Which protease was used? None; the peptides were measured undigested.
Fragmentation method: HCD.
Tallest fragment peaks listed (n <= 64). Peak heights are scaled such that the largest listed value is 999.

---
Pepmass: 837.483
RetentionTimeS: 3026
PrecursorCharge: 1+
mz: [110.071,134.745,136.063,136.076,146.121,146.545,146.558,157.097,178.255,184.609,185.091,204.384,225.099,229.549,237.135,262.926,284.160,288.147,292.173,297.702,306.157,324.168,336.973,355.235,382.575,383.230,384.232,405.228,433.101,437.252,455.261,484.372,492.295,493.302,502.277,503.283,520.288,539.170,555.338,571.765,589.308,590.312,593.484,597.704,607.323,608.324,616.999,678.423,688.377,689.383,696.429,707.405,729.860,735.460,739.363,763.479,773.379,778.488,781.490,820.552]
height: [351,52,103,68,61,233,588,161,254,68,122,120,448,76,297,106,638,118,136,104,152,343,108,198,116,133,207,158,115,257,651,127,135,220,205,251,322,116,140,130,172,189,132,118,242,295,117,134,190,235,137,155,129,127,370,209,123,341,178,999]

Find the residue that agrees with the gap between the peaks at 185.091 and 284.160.
A gap of 99.069 fits valine (V), residue mass 99.068.

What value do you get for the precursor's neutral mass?
The expression (m/z − 1.00728) × 1 evaluates to 836.476 Da.

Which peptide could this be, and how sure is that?
1. SPVVHSVL [95%]

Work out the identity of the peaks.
[(455.261, "y4"), (284.160, "b3"), (110.071, "imm. H"), (324.168, "int(VHS)"), (520.288, "b5"), (437.252, "y4-H2O"), (607.323, "b6"), (502.277, "b5-H2O"), (355.235, "a4"), (688.377, "b7-H2O"), (589.308, "b6-H2O"), (157.097, "a2"), (306.157, "int(VHS-H2O)"), (492.295, "a5"), (383.230, "b4"), (185.091, "b2")]

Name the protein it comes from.
Adhesion G-protein coupled receptor G5 (ADGRG5, Q8IZF4), residues 408 to 415.

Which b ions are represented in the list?
b2, b3, b4, b5 and b6.

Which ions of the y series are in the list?
y4.

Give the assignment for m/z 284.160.
At m/z 284.160 the ion is b3, which denotes the first 3 residues (SPV), charge 1+.